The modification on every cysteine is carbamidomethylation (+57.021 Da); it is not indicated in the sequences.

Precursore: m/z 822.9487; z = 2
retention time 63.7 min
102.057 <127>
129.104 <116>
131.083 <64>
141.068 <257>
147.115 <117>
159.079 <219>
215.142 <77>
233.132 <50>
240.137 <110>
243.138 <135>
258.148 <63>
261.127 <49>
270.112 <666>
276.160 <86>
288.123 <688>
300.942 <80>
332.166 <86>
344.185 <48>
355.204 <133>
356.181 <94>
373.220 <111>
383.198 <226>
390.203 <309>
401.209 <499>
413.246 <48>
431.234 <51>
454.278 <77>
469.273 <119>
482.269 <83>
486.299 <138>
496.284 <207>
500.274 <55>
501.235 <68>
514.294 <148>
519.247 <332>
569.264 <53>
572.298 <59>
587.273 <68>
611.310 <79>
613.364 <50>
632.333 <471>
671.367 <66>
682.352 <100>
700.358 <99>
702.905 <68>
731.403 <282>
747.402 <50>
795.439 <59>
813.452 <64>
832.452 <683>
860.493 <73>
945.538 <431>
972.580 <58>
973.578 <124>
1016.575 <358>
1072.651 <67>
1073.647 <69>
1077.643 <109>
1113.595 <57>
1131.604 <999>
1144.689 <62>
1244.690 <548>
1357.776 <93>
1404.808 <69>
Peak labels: {"Imm-E": 102.057, "y1-H2O+": 129.104, "a2+": 131.083, "b2-H2O+": 141.068, "y1+": 147.115, "b2+": 159.079, "int(LT)": 215.142, "int(EL)": 243.138, "y2-H2O+": 258.148, "b3-H2O+": 270.112, "y2+": 276.160, "b3+": 288.123, "int(TEL)": 344.185, "b4-H2O+": 383.198, "y3+": 390.203, "b4+": 401.209, "int(LLDA)": 413.246, "a5+": 486.299, "b5-H2O+": 496.284, "y9-NH3++": 500.274, "y4-H2O+": 501.235, "b5+": 514.294, "y4+": 519.247, "b6-H2O+": 611.310, "y5+": 632.333, "b7-H2O+": 682.352, "b7+": 700.358, "y6+": 731.403, "b8-H2O+": 795.439, "b8+": 813.452, "y7+": 832.452, "y8+": 945.538, "y9+": 1016.575, "y10-H2O+": 1113.595, "y10+": 1131.604, "y11+": 1244.690, "y12+": 1357.776}
Assignment: GTELLDALTVLENEK, confident, 99%
Calculated mass: 1643.8618 Da; Mass error: +12.8 ppm; Intensity explained: 81%; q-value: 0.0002; Protein: Transcription termination/antitermination protein NusA (nusA, A0A1D2LU93); Position in protein: 2-16; Species: Brochothrix thermosphacta; Neutral mass: 1643.883 Da

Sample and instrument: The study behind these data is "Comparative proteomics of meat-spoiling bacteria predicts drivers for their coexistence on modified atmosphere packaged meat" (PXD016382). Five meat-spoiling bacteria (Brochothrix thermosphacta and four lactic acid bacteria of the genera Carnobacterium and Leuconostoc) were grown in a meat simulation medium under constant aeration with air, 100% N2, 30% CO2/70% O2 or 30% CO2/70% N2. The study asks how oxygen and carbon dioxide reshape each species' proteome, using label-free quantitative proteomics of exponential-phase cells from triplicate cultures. Experimental condition: material: bacterial cells; medium: meat simulation medium; time: exponential growth phase. The protease used was trypsin. Fragmentation was carried out by HCD, with Q Exactive HF-X as the instrument.